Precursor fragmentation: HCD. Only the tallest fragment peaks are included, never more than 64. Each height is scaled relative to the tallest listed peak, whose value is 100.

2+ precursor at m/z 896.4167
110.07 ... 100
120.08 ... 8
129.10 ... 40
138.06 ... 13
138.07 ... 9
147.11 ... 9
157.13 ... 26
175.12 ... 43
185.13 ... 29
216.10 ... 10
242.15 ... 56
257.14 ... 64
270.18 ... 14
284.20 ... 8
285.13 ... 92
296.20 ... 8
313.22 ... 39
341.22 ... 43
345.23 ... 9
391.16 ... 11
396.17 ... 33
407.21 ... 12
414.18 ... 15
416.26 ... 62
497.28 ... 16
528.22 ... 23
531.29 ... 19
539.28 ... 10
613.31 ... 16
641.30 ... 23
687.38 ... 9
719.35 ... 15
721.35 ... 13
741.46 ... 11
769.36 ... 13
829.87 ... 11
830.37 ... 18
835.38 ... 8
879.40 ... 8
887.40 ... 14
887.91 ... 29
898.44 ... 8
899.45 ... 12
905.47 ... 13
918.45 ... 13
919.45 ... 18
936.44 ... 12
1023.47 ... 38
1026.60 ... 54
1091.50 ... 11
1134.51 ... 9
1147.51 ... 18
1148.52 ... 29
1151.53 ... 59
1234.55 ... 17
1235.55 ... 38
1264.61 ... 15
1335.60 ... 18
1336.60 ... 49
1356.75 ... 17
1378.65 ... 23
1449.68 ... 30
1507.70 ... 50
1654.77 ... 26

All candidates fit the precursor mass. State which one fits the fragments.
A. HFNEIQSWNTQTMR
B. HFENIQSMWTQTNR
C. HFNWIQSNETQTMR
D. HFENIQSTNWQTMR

(D)

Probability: 99%
Interpreted peaks: [(110.07, "immonium H"), (285.13, "b2"), (257.14, "a2"), (1151.53, "y9"), (242.15, "int. IQ"), (1507.70, "y12"), (175.12, "y1"), (1023.47, "y8"), (396.17, "b3-H2O"), (887.91, "prec-NH3++"), (1654.77, "y13"), (1378.65, "y11"), (528.22, "b4"), (641.30, "b5"), (613.31, "a5"), (1264.61, "y10"), (414.18, "b3"), (887.40, "prec-H2O++"), (721.35, "y5"), (769.36, "b6"), (407.21, "y3"), (936.44, "y7"), (391.16, "int. FEN"), (216.10, "int. QS"), (1134.51, "y9-NH3"), (120.08, "immonium F")]